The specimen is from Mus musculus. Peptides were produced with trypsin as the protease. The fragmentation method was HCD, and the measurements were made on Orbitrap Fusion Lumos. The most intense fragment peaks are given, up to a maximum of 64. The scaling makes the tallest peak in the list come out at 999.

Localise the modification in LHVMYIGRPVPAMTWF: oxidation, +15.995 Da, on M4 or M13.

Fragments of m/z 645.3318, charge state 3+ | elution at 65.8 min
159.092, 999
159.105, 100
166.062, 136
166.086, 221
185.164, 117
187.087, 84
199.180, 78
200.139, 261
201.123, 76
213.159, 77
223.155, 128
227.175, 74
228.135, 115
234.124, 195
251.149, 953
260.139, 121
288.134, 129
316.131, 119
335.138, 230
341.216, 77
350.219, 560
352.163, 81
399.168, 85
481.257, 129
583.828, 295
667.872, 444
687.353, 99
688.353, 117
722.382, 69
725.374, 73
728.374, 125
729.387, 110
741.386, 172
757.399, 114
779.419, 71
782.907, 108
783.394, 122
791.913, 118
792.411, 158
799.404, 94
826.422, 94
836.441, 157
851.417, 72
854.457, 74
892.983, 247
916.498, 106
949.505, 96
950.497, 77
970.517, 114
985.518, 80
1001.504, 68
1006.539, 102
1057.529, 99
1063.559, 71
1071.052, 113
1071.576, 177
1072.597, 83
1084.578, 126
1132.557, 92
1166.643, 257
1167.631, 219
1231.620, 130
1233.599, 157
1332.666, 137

A fit to b10^2 at 583.828, b12^2 at 667.872 and b10 at 1166.643 is obtained with M13 and not with M4. The modification sits at M13, so the peptide is LHVMYIGRPVPAM[Oxidation]TWF.

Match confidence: firm
Labelled peaks:
| m/z | ion |
|---|---|
| 159.092 | Imm-W |
| 251.149 | b2 |
| 350.219 | b3 |
| 667.872 | b12^2 |
| 583.828 | b10^2 |
| 1166.643 | b10 |
| 166.086 | y1 |
| 741.386 | b13^2 |
| 792.411 | b14^2 isotope |
| 481.257 | b4 |
| 288.134 | int(TW) |
| 223.155 | a2 |
| 783.394 | b14-17^2 |
| 260.139 | int(TW-28) |
| 316.131 | int(PAM[Oxidation]) |
| 791.913 | b14^2 |
| 757.399 | b6 |
| 970.517 | b8 |
| 782.907 | b14-18^2 |
| 352.163 | y2 |